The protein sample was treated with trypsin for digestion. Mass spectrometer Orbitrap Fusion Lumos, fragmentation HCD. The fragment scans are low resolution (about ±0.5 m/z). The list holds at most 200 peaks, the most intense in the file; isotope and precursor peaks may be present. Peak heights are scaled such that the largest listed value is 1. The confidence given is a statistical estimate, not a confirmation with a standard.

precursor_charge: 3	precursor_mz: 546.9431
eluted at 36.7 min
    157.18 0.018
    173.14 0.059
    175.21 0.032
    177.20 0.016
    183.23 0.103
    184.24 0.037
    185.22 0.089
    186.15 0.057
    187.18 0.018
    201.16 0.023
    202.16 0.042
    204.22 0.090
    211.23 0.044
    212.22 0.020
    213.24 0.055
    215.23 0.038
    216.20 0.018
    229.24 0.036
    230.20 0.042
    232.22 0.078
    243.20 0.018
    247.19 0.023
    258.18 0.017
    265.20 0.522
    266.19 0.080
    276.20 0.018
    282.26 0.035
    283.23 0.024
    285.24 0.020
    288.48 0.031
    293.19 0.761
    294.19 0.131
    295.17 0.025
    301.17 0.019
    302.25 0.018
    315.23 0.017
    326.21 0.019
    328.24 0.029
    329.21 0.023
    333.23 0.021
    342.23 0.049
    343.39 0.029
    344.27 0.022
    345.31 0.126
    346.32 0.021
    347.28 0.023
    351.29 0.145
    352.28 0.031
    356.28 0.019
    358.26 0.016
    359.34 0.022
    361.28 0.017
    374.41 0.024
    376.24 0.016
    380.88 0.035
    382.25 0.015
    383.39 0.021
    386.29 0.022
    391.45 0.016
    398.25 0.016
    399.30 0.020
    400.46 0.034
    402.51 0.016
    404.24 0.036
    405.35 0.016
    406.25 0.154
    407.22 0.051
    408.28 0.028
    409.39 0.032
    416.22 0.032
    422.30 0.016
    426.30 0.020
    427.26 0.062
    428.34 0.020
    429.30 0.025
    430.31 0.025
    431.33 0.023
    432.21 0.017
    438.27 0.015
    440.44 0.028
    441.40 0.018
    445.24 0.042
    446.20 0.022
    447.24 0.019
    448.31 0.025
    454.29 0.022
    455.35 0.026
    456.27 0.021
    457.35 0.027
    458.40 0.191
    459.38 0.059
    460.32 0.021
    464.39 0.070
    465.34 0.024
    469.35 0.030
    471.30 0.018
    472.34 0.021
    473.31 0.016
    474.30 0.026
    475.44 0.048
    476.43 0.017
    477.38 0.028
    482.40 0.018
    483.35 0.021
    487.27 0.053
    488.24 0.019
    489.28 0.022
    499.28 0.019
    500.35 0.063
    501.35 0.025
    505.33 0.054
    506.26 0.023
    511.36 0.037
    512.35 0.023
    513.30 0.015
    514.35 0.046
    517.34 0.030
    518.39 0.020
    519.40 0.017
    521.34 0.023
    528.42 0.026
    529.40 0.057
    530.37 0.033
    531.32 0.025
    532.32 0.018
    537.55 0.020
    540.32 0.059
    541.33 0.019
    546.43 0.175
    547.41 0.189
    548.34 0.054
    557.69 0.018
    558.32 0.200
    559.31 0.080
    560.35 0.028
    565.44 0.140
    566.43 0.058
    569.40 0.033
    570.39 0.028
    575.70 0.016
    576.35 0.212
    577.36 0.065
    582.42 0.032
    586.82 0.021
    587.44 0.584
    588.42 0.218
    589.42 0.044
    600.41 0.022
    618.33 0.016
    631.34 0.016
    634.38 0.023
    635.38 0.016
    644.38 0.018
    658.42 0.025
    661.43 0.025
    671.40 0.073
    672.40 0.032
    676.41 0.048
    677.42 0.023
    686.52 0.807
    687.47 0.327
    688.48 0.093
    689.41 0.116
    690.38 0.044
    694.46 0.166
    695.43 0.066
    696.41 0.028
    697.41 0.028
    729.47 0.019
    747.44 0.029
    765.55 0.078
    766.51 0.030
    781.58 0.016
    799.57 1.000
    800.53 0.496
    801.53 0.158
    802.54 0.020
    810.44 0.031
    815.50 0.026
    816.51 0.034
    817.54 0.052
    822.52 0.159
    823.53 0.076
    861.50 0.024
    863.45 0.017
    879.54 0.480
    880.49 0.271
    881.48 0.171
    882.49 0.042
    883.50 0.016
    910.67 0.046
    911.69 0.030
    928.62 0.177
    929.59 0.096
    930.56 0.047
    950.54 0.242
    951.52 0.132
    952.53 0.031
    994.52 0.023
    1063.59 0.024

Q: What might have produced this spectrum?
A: TAGMSGAIAGGAETLFGK
P(correct): 0.99

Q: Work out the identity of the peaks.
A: 587.44 (y13-H2O^2); 879.54 (y9); 880.49 (y9 M+1); 950.54 (y10); 576.35 (b7); 558.32 (b7-H2O); 694.46 (y6); 822.52 (y8); 351.29 (y3); 565.44 (y5); 951.52 (y10 M+1); 345.31 (b8^2); 689.41 (b8); 204.22 (y2); 559.31 (b7-H2O M+1); 765.55 (y7); 823.53 (y8 M+1); 464.39 (y4); 695.43 (y6 M+1); 577.36 (b7 M+1); 173.14 (b2); 566.43 (y5 M+1); 505.33 (b6); 817.54 (b10); 690.38 (b8 M+1); 230.20 (b3); 352.28 (y3 M+1); 766.51 (y7 M+1); 448.31 (b5); 465.34 (y4 M+1); 506.26 (b6 M+1)